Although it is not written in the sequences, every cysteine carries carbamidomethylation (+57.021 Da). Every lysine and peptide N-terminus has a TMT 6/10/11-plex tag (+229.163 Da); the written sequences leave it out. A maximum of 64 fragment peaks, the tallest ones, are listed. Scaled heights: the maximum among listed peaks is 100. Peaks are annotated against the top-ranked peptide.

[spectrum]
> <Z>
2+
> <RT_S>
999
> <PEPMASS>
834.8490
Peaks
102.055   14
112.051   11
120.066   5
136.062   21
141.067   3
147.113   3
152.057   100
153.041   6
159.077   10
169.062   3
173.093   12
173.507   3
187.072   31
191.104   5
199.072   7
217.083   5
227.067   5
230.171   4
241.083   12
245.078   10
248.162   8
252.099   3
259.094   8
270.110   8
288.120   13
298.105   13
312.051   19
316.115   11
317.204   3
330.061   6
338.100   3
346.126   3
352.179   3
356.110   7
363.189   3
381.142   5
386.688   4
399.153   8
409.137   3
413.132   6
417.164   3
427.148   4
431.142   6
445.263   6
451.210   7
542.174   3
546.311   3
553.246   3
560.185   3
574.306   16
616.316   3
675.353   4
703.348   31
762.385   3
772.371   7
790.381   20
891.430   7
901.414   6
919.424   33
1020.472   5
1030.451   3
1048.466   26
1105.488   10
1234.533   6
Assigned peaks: {"120.066": "y1+", "191.104": "y2+", "317.204": "b1+", "445.263": "b2+", "574.306": "b3+", "703.348": "b4+", "790.381": "b5+", "919.424": "b6+", "1048.466": "b7+", "1105.488": "b8+", "1234.533": "b9+", "102.055": "y1-H2O+", "173.093": "y2-H2O+", "288.120": "y3-H2O+", "417.164": "y4-H2O+", "772.371": "b5-H2O+", "901.414": "b6-H2O+", "1030.451": "b7-H2O+", "546.311": "a3+", "675.353": "a4+", "762.385": "a5+", "891.430": "a6+", "1020.472": "a7+", "298.105": "EEG-H2O internal", "316.115": "EEG internal", "346.126": "EES internal", "431.142": "GEED internal", "230.171": "cleaved tag"}
First choice: SQEESEEGEEDAT
Confidence: almost certain, 99%
Modifications: only the fixed ones
Calculated monoisotopic mass: 1667.6849 Da
Error: -0.9 ppm
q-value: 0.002
From protein: Secretogranin-1 (CHGB, P05060)
Location: 259-271
Species: Homo sapiens
Observed mass: 1667.683 Da
Specificity: one end was not made by the enzyme
Residues the ladder does not order: E10-D11

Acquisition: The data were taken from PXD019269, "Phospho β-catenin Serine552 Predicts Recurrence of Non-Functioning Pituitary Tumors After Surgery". Sample organism: Homo sapiens. Recorded for this sample: material: pituitary tumour tissue; clinical group: non-functioning pituitary tumour; extract: TiO2 phosphopeptide enrichment; tmt channels: non-invasive/non-recurrent (126), invasive (127, 129), recurrent (130); fraction: bRPLC fraction 5. The digesting enzyme was trypsin. Spectra were recorded on LTQ Orbitrap using HCD fragmentation.